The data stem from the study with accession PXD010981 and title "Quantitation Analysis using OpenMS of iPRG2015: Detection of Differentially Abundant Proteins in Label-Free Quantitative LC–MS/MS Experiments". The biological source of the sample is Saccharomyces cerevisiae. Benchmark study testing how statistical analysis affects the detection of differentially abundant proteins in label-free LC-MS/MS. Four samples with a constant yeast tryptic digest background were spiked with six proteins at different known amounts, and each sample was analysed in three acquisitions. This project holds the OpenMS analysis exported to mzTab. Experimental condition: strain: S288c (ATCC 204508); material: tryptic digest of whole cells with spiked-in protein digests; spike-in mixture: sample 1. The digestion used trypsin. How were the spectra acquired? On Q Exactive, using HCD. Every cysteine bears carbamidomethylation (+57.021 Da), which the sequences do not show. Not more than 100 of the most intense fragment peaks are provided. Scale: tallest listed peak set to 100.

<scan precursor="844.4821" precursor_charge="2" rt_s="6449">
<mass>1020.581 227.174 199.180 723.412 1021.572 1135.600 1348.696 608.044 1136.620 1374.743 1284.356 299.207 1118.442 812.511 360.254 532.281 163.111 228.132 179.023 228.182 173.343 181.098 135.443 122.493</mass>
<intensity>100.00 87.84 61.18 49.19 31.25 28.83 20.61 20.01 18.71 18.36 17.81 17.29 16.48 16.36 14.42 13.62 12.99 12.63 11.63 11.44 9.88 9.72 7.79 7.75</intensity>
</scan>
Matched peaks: y7 = 723.412, y10 +PSL = 1020.581, y11 +D = 1135.600, y14 +GGV = 1348.696, b2 +LL = 227.174, y3-H2O = 299.207, a2 = 199.180
Possible sequences:
1. LLLGGVDPSLFTGTLGK 0.90
Mods: none | Precursor mass error: -3.5 ppm | Backbone bonds with an ion: 5 of 16 | Source protein: Aspartic proteinase yapsin-7 (YPS7, Q06325) | Protein positions: 255-271 | Protein's organism: Saccharomyces cerevisiae | Observed mass: 1686.950 Da | Order not shown by the fragments: G4-V6, P8-L10, F11-K17